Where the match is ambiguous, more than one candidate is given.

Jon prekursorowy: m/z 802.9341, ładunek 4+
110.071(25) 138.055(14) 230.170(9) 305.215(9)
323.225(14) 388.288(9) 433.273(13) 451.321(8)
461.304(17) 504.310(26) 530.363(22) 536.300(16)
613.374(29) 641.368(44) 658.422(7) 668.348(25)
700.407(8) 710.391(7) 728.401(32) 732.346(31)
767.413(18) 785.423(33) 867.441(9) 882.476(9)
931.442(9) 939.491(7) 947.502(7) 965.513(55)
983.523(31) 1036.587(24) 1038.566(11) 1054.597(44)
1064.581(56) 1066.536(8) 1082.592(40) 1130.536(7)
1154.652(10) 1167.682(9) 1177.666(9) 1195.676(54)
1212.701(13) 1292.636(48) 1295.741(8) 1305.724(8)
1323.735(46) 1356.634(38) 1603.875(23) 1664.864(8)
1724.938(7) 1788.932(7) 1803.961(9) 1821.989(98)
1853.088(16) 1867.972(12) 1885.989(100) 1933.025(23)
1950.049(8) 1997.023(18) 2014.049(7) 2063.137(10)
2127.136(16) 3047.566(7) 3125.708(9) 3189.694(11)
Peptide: (+304.21)-QAHSGPTVLQPK(+304.21)PEAQAQPQM(+15.99)QGR
ID confidence: very high, 99%
PTMs: a TMTpro tag on the N-terminus, a TMTpro tag on K12 and oxidation on M21
Calculated monoisotopic mass: 3207.7068 Da
Intensity explained: 82%
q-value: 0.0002
Protein: Protein bassoon (Bsn, O88778)
Protein's organism: Rattus norvegicus
Neutral mass: 3207.707 Da
Stretches of unproven order: P13-E14, A15-Q16, A17-Q18, P19-R24
Annotated peaks: y6 at 732.346; y8 at 931.442; y10 at 1130.536; y12 at 1356.634; y13 at 1788.932; y14 at 1885.989; y15 at 2014.049; y16 at 2127.136; b1 at 433.273; b2 at 504.310; b3 at 641.368; b4 at 728.401; b5 at 785.423; b6 at 882.476; b7 at 983.523; b8 at 1082.592; b9 at 1195.676; b10 at 1323.735; b12 at 1853.088; y6-64 at 668.348; y8-64 at 867.441; y10-64 at 1066.536; y12-64 at 1292.636; y13-64 at 1724.938; y14-64 at 1821.989; y14-18 at 1867.972; y15-64 at 1950.049; y15-17 at 1997.023; y16-64 at 2063.137; b4-18 at 710.391; b5-18 at 767.413; b7-18 at 965.513; b8-18 at 1064.581; b9-18 at 1177.666; b10-18 at 1305.724; a3 at 613.374; a4 at 700.407; a8 at 1054.597; a9 at 1167.682; a10 at 1295.741; int. PK(+304.21) at 530.363; int. QPK(+304.21) at 658.422; immonium H at 110.071; tag ion at 305.215

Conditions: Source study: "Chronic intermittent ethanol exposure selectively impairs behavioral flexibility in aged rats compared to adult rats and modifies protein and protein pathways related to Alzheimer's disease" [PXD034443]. The sample is from Rattus norvegicus. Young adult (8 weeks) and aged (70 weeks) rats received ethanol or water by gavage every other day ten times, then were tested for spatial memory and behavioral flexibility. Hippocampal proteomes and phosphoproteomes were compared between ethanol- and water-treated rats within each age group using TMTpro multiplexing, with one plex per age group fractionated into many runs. Proteins were proteolysed with trypsin. For these measurements the instrument was Q Exactive HF.